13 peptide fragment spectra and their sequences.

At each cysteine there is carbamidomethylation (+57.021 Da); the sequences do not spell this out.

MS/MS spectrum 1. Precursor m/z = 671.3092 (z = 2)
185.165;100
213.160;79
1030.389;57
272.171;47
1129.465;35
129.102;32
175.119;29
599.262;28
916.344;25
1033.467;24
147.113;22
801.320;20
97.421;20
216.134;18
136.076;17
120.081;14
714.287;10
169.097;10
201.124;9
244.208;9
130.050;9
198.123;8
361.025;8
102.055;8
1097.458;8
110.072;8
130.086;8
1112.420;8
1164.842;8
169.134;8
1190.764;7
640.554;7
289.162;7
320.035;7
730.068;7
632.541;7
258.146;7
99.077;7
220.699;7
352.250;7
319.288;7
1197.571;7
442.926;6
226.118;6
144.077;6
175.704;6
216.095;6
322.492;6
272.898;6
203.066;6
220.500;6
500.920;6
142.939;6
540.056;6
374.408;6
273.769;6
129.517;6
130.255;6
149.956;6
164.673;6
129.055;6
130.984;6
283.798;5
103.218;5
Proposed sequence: VIVNDSDTCYR (confidence 0.99)
Modifications: only the fixed ones | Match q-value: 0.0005 | Residues whose order the peaks leave open: V1-I2, T8-Y10
Fragment matches:
* 175.119 = y(1)
* 599.262 = y(4)
* 714.287 = y(5)
* 801.320 = y(6)
* 916.344 = y(7)
* 1030.389 = y(8)
* 1129.465 = y(9)
* 213.160 = b(2)
* 185.165 = a(2)
* 203.066 = internal DS
* 136.076 = imm. Y

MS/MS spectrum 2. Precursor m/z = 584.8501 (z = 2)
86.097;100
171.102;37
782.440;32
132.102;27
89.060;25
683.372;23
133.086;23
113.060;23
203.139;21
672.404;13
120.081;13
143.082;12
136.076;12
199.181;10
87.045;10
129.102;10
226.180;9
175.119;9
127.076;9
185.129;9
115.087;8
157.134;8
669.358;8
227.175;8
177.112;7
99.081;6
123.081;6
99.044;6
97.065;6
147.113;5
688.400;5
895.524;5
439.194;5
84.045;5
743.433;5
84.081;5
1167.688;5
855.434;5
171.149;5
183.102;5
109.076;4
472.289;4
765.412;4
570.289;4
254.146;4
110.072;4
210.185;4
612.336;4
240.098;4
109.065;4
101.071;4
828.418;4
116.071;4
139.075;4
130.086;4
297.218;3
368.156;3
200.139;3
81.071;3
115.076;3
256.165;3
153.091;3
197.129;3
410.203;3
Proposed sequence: LIEQQAVIAAL (confidence 0.99)
Modifications: none | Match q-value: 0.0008 | Residues whose order the peaks leave open: E3-Q5
Fragment matches:
* 132.102 = y(1)
* 203.139 = y(2)
* 227.175 = b(2)
* 612.336 = b(5)
* 683.372 = b(6)
* 782.440 = b(7)
* 895.524 = b(8)
* 185.129 = y(2)-H2O
* 256.165 = y(3)-H2O
* 765.412 = b(7)-NH3
* 199.181 = a(2)
* 84.045 = imm. E-H2O
* 86.097 = imm. L/I
* 101.071 = imm. Q

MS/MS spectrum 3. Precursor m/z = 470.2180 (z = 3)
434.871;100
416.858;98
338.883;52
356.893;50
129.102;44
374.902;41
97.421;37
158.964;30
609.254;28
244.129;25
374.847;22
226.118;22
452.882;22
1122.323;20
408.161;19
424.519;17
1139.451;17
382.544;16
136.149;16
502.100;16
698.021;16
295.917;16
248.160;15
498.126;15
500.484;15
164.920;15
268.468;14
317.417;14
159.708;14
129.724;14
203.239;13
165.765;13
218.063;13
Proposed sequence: DKVSNQQDDMTK (confidence 0.90)
Modifications: none | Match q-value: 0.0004 | Residues whose order the peaks leave open: D1-K2, V3-Q7, D8-M10, T11-K12
Fragment matches:
* 248.160 = y(2)
* 609.254 = y(5)
* 244.129 = b(2)
* 129.102 = y(1)-H2O
* 226.118 = b(2)-H2O

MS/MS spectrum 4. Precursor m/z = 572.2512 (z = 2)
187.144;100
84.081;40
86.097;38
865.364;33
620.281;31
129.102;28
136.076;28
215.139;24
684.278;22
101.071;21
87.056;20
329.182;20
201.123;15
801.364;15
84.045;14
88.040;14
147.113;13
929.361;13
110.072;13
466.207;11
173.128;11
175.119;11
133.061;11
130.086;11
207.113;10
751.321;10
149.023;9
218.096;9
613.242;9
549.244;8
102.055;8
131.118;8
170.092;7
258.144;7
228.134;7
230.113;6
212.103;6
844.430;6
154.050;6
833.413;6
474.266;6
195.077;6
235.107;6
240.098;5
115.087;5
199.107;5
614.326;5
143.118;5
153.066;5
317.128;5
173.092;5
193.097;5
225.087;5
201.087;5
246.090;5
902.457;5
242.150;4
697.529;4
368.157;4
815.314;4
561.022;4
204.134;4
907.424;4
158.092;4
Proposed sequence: TLNMAM[Oxidation]SGM[Oxidation]R (confidence 0.99)
Modifications: oxidation on M6 and oxidation on M9 | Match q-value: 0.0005 | Residues whose order the peaks leave open: T1-L2, S7-M9
Fragment matches:
* 175.119 = y(1)
* 466.207 = y(4)
* 613.242 = y(5)
* 684.278 = y(6)
* 815.314 = y(7)
* 929.361 = y(8)
* 215.139 = b(2)
* 329.182 = b(3)
* 158.092 = y(1)-NH3
* 549.244 = y(5)-CH4SO
* 620.281 = y(6)-CH4SO
* 751.321 = y(7)-CH4SO
* 865.364 = y(8)-CH4SO
* 187.144 = a(2)
* 317.128 = internal NMA
* 86.097 = imm. L/I
* 87.056 = imm. N

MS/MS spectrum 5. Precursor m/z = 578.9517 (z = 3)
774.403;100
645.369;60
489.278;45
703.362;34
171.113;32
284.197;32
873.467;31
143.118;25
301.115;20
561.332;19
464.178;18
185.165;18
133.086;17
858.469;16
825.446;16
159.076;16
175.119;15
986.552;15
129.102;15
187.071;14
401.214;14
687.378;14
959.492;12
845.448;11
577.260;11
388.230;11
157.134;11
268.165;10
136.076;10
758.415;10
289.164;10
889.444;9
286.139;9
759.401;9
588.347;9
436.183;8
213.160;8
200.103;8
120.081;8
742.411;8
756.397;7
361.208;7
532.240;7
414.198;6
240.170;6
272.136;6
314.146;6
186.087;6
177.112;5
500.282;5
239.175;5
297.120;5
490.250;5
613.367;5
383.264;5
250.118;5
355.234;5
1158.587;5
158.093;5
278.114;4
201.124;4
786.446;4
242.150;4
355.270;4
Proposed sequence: DANYIAQNAEGVTVNR (confidence 0.99)
Modifications: none | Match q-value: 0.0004 | Residues whose order the peaks leave open: D1-A2, A6-Q7
Fragment matches:
* 175.119 = y(1)
* 289.164 = y(2)
* 388.230 = y(3)
* 489.278 = y(4)
* 588.347 = y(5)
* 645.369 = y(6)
* 774.403 = y(7)
* 845.448 = y(8)
* 959.492 = y(9)
* 1158.587 = y(11)
* 187.071 = b(2)
* 301.115 = b(3)
* 464.178 = b(4)
* 577.260 = b(5)
* 158.093 = y(1)-NH3
* 272.136 = y(2)-NH3
* 756.397 = y(7)-H2O
* 159.076 = a(2)
* 436.183 = a(4)
* 186.087 = internal AN
* 200.103 = internal AQ
* 201.124 = internal VT
* 250.118 = internal NY-CO
* 278.114 = internal NY
* 286.139 = internal EGV
* 314.146 = internal AQN
* 136.076 = imm. Y

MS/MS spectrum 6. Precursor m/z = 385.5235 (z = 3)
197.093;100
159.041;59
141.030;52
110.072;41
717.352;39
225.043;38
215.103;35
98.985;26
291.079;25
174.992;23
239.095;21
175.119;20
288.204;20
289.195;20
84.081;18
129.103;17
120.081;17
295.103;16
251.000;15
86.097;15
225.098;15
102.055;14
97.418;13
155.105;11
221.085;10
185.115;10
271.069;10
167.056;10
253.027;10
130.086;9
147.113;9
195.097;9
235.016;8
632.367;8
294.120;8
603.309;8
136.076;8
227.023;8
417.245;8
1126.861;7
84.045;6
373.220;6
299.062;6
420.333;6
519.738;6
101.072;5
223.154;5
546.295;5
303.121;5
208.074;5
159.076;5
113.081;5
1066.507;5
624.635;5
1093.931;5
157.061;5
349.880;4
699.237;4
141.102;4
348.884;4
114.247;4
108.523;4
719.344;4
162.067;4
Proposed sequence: VNSHNGEELR (confidence 0.99)
Modifications: none | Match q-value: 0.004 | Residues whose order the peaks leave open: V1-H4, G6-E7
Fragment matches:
* 175.119 = y(1)
* 288.204 = y(2)
* 417.245 = y(3)
* 603.309 = y(5)
* 717.352 = y(6)
* 519.738 = y(9)-NH3++
* 197.093 = b(2)-NH3
* 84.045 = imm. E-H2O
* 86.097 = imm. L/I
* 102.055 = imm. E
* 110.072 = imm. H

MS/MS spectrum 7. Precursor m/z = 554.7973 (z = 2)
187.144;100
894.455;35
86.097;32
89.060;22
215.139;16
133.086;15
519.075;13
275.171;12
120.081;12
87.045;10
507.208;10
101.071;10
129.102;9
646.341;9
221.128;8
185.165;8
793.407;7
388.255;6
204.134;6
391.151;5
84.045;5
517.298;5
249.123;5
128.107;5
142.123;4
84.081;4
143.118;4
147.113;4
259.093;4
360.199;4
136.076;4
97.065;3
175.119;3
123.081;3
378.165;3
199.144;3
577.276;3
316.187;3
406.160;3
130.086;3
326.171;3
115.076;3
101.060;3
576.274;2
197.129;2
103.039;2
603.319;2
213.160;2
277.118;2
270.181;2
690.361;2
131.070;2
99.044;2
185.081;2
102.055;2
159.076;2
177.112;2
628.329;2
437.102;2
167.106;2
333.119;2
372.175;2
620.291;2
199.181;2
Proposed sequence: TITFEEIAGK (confidence 0.99)
Modifications: none | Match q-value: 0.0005 | Residues whose order the peaks leave open: T1-I2
Fragment matches:
* 147.113 = y(1)
* 204.134 = y(2)
* 275.171 = y(3)
* 388.255 = y(4)
* 517.298 = y(5)
* 646.341 = y(6)
* 793.407 = y(7)
* 894.455 = y(8)
* 215.139 = b(2)
* 316.187 = b(3)
* 129.102 = y(1)-H2O
* 130.086 = y(1)-NH3
* 628.329 = y(6)-H2O
* 197.129 = b(2)-H2O
* 187.144 = a(2)
* 221.128 = internal TF-CO
* 249.123 = internal TF
* 259.093 = internal EE
* 277.118 = internal FE
* 372.175 = internal EEI
* 378.165 = internal TFE
* 406.160 = internal FEE
* 507.208 = internal TFEE
* 84.045 = imm. E-H2O
* 84.081 = imm. K-NH3
* 86.097 = imm. L/I
* 102.055 = imm. E
* 120.081 = imm. F

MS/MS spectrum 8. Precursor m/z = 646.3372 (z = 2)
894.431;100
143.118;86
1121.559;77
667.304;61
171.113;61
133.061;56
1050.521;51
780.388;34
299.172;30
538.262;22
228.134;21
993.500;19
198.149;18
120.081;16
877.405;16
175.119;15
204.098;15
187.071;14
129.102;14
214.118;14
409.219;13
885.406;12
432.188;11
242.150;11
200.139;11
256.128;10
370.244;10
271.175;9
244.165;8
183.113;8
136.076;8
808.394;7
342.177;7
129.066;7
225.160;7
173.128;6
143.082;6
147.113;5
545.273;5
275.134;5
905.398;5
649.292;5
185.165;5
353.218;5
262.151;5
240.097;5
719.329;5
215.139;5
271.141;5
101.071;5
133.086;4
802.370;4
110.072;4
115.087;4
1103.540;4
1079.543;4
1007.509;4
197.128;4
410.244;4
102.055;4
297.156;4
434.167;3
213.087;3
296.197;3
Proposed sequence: AVAGVNIEEFSR (confidence 0.99)
Modifications: none | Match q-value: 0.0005 | Residues whose order the peaks leave open: A1-V2
Fragment matches:
* 175.119 = y(1)
* 262.151 = y(2)
* 409.219 = y(3)
* 538.262 = y(4)
* 667.304 = y(5)
* 780.388 = y(6)
* 894.431 = y(7)
* 993.500 = y(8)
* 1050.521 = y(9)
* 1121.559 = y(10)
* 171.113 = b(2)
* 242.150 = b(3)
* 299.172 = b(4)
* 649.292 = y(5)-H2O
* 877.405 = y(7)-NH3
* 1103.540 = y(10)-H2O
* 143.118 = a(2)
* 271.175 = a(4)
* 101.071 = internal AG-CO
* 129.066 = internal AG
* 200.139 = internal NI-CO
* 214.118 = internal VN
* 228.134 = internal NI
* 271.141 = internal GVN
* 342.177 = internal AGVN
* 102.055 = imm. E
* 120.081 = imm. F

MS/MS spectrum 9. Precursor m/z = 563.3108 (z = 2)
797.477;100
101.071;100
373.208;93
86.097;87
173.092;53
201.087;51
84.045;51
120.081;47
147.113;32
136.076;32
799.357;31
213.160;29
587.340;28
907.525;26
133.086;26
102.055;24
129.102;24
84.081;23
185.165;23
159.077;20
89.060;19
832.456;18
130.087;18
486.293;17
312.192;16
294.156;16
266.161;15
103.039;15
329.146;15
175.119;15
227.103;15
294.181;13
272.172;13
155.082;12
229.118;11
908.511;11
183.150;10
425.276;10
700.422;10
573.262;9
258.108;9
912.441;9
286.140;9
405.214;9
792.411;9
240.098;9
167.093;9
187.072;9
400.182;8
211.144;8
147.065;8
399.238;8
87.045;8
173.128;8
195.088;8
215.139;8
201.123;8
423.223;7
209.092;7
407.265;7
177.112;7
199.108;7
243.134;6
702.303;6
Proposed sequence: AEQPITLPEK (confidence 0.99)
Modifications: none | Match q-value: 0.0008 | Residues whose order the peaks leave open: A1-E2, P8-E9
Fragment matches:
* 147.113 = y(1)
* 373.208 = y(3)
* 486.293 = y(4)
* 587.340 = y(5)
* 700.422 = y(6)
* 797.477 = y(7)
* 399.238 = y(7)++
* 201.087 = b(2)
* 329.146 = b(3)
* 129.102 = y(1)-H2O
* 130.087 = y(1)-NH3
* 907.525 = y(8)-H2O
* 908.511 = y(8)-NH3
* 832.456 = b(8)-H2O
* 173.092 = a(2)
* 183.150 = internal PI-CO
* 199.108 = internal PE-CO
* 209.092 = internal PE-H2O
* 211.144 = internal PI
* 215.139 = internal IT
* 227.103 = internal PE
* 240.098 = internal EQ-H2O
* 258.108 = internal EQ
* 294.181 = internal PIT-H2O
* 312.192 = internal PIT
* 425.276 = internal PITL
* 84.045 = imm. E-H2O
* 84.081 = imm. K-NH3
* 86.097 = imm. L/I
* 101.071 = imm. Q
* 102.055 = imm. E

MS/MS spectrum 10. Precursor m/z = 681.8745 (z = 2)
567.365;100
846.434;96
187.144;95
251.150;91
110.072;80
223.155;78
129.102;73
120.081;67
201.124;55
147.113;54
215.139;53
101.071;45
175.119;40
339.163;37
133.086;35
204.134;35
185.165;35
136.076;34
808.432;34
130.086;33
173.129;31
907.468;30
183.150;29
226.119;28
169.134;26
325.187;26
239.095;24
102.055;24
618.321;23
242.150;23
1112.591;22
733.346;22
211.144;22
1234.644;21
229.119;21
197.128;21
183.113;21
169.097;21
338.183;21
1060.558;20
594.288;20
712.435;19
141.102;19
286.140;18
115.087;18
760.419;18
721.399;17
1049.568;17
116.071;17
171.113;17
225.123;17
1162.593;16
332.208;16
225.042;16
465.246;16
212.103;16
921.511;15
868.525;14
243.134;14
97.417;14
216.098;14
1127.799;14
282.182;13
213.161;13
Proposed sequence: KGQQLSSFAQLR (confidence 0.90)
Modifications: none | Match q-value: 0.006 | Residues whose order the peaks leave open: G2-Q3, S7-L11
Fragment matches:
* 175.119 = y(1)
* 721.399 = y(6)
* 808.432 = y(7)
* 921.511 = y(8)
* 1049.568 = y(9)
* 1234.644 = y(11)
* 169.097 = b(2)-NH3
* 465.246 = b(9)-H2O++
* 101.071 = imm. Q
* 120.081 = imm. F

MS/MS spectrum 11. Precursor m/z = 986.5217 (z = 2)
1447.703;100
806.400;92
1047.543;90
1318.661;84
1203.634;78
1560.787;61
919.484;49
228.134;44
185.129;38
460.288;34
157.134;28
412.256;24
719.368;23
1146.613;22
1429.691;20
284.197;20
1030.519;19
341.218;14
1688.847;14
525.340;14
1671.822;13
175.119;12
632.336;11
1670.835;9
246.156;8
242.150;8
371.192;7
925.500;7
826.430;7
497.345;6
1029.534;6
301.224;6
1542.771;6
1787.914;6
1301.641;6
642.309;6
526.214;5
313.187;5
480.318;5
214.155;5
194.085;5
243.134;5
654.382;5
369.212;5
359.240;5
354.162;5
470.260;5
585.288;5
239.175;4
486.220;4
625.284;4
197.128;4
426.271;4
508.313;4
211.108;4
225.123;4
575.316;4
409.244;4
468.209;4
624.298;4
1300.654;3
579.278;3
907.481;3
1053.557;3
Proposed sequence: AIVQLEDGVQISSGDTLAR (confidence 0.99)
Modifications: none | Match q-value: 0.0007 | Residues whose order the peaks leave open: A1-I2
Fragment matches:
* 175.119 = y(1)
* 246.156 = y(2)
* 359.240 = y(3)
* 460.288 = y(4)
* 575.316 = y(5)
* 632.336 = y(6)
* 719.368 = y(7)
* 806.400 = y(8)
* 919.484 = y(9)
* 1047.543 = y(10)
* 1146.613 = y(11)
* 1203.634 = y(12)
* 1318.661 = y(13)
* 1447.703 = y(14)
* 1560.787 = y(15)
* 1688.847 = y(16)
* 1787.914 = y(17)
* 185.129 = b(2)
* 284.197 = b(3)
* 412.256 = b(4)
* 525.340 = b(5)
* 654.382 = b(6)
* 826.430 = b(8)
* 925.500 = b(9)
* 1053.557 = b(10)
* 1029.534 = y(10)-H2O
* 1030.519 = y(10)-NH3
* 1300.654 = y(13)-H2O
* 1301.641 = y(13)-NH3
* 1429.691 = y(14)-H2O
* 1542.771 = y(15)-H2O
* 1670.835 = y(16)-H2O
* 1671.822 = y(16)-NH3
* 508.313 = b(5)-NH3
* 907.481 = b(9)-H2O
* 157.134 = a(2)
* 497.345 = a(5)
* 214.155 = internal QL-CO
* 225.123 = internal LE-H2O
* 228.134 = internal VQ
* 242.150 = internal QL
* 243.134 = internal LE
* 341.218 = internal IVQ
* 371.192 = internal QLE
* 470.260 = internal VQLE
* 486.220 = internal QLED

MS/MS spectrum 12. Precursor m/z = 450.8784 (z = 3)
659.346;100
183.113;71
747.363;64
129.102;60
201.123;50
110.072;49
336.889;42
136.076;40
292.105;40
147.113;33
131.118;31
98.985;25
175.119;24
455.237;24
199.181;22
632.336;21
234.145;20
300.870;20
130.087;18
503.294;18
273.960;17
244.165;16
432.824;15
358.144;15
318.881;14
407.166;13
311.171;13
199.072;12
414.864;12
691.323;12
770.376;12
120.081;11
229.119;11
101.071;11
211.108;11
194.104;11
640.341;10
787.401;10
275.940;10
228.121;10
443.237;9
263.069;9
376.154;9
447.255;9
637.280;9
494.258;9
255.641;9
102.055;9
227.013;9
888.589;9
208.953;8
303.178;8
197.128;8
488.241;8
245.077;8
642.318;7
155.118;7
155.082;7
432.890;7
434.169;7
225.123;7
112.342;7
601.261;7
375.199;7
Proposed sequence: EVM[Oxidation]DIDEAREK (confidence 0.95)
Modifications: oxidation on M3 | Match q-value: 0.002 | Residues whose order the peaks leave open: E1-V2, D4-I5, A8-E10
Fragment matches:
* 147.113 = y(1)
* 503.294 = y(4)
* 632.336 = y(5)
* 747.363 = y(6)
* 488.241 = y(8)++
* 229.119 = b(2)
* 376.154 = b(3)
* 129.102 = y(1)-H2O
* 130.087 = y(1)-NH3
* 211.108 = b(2)-H2O
* 358.144 = b(3)-H2O
* 102.055 = a(1)
* 201.123 = a(2)

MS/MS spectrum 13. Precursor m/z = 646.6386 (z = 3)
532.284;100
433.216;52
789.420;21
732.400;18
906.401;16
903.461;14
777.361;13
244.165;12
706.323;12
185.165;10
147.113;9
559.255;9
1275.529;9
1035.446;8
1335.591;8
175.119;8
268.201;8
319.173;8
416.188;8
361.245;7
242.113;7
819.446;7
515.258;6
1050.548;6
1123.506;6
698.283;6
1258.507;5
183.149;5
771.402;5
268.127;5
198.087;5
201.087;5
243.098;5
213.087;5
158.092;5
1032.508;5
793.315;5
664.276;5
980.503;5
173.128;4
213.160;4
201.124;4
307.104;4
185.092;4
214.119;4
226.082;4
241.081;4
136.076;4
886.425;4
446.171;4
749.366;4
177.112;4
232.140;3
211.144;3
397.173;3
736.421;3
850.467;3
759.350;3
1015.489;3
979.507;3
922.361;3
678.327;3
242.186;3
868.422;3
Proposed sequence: LPSTCFAEENGSIVNSGR (confidence 0.99)
Modifications: only the fixed ones | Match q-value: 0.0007 | Residues whose order the peaks leave open: L1-P2, S3-C5, S12-I13
Fragment matches:
* 175.119 = y(1)
* 232.140 = y(2)
* 319.173 = y(3)
* 433.216 = y(4)
* 532.284 = y(5)
* 732.400 = y(7)
* 789.420 = y(8)
* 903.461 = y(9)
* 1032.508 = y(10)
* 211.144 = b(2)
* 559.255 = b(5)
* 706.323 = b(6)
* 777.361 = b(7)
* 906.401 = b(8)
* 1035.446 = b(9)
* 158.092 = y(1)-NH3
* 416.188 = y(4)-NH3
* 515.258 = y(5)-NH3
* 1015.489 = y(10)-NH3
* 759.350 = b(7)-H2O
* 1275.529 = b(12)-H2O
* 183.149 = a(2)
* 678.327 = a(6)
* 749.366 = a(7)
* 173.128 = internal SI-CO
* 185.092 = internal PS
* 185.165 = internal IV-CO
* 201.087 = internal AE
* 201.124 = internal SI
* 213.160 = internal IV
* 214.119 = internal VN
* 446.171 = internal PSTC
* 664.276 = internal PSTCFA

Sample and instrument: The peptides come from proteins digested with trypsin. Mass spectrometer used: Q Exactive. Processing: isotope clusters collapsed and converted to charge 1; other peaks left as measured.